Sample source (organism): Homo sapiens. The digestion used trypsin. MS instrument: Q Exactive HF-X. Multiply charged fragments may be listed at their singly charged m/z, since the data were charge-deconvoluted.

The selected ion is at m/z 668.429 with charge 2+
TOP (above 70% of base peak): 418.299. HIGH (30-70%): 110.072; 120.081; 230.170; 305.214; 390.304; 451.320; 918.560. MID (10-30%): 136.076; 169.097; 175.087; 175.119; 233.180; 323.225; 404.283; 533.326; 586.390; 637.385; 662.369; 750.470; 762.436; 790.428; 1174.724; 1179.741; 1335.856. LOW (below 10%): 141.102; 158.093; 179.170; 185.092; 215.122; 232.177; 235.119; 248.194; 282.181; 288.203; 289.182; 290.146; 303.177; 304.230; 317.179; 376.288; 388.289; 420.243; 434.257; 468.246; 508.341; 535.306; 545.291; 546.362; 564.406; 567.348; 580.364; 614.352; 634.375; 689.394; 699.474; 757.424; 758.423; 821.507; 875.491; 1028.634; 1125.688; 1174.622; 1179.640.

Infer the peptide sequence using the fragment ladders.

The 2+ precursor at m/z 668.429 corresponds to a neutral mass of 1334.843 Da.

y-ion series, C-terminus onward, starting at 19.018 (water plus a proton):
y1 451.320: +432.302 = K(+304.21)
y2 580.364: +129.044 = E
y3 637.385: +57.021 = G
y4 750.470: +113.085 = L/I
y5 821.507: +71.037 = A
y6 918.560: +97.053 = P
How far from the last y ion to MH+? 417.29 = L/I with the terminal +304.21

For the b series, read from the N-terminus and start from a proton (1.007):
b1 418.299: +417.292 = L/I with the terminal +304.21
b3 586.390: +168.091 = tentatively A + P, order unknown
b4 699.474: +113.084 = L/I
MH+ - H2O - last b ion: 618.37 = tentatively K(+304.21) + W, order unknown

The peptide in the match is (tmtpro)-LPALGEK(tmtpro), at 1334.842 Da by calculation. The ladders do not distinguish L from I.

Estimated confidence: firm, 99%
Matched peaks: {"y1+ +K(tmtpro)": 451.320, "y2+ +E": 580.364, "y3+ +G": 637.385, "y4+ +L": 750.470, "y5+ +A": 821.507, "y6+ +P": 918.560, "b1+ +(tmtpro)-L": 418.299, "b3+ +PA": 586.390, "b4+ +L": 699.474, "a1+": 390.304, "prec+": 1335.856, "internal PAL": 282.181, "internal PALGE": 468.246, "intact tag": 305.214}